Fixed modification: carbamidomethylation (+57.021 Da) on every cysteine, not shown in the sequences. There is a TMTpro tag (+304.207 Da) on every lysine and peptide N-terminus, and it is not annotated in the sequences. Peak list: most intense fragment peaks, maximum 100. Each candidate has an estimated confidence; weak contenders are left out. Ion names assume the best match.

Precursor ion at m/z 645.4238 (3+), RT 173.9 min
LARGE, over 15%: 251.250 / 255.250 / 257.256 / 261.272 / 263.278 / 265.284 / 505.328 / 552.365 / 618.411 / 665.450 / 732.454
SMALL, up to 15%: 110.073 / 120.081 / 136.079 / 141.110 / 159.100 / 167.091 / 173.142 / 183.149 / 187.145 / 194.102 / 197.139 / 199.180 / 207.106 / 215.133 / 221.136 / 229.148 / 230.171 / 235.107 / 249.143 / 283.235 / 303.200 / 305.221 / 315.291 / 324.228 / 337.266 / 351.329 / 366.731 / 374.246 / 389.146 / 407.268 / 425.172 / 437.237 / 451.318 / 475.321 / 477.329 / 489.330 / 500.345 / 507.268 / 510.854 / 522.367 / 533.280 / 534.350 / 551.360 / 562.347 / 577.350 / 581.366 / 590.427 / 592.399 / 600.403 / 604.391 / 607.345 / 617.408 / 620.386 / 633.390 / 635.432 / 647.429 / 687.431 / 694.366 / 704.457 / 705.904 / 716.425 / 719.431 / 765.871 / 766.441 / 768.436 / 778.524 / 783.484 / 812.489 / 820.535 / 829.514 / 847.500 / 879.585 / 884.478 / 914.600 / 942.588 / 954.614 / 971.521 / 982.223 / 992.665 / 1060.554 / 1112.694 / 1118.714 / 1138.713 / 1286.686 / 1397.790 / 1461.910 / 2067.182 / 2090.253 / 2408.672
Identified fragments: y1 451.318, y2 552.365, y3 665.450, y4 778.524, y5 879.585, y6 992.665, b2 505.328, b3 618.411, b4 732.454, b5 829.514, b6 942.588, y2-H2O 534.350, b3-H2O 600.403, b5-NH3 812.489, b8-H2O 1138.713, a2 477.329, a4 704.457, a6 914.600, int. PLL 324.228
ID: SILNPLLTLLTK
Match probability: 0.99
Also possible: none
Mods: only the fixed ones; Error: +1.2 ppm; Intensity explained: 27%; Bond coverage: 10 of 11; Species: Cricetulus griseus; Observed mass: 1933.250 Da; Cleavage: one end was not made by the enzyme

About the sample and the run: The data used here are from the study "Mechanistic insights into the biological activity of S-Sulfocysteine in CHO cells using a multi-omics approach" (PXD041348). The sample derives from Cricetulus griseus. Recorded for this sample: run type: fraction series; strain: CHO-K1 GS; material: cells; extract: tryptic peptides, high pH reversed-phase fraction; fraction: fraction 4. Protease used: trypsin. Acquisition was done on timsTOF Pro.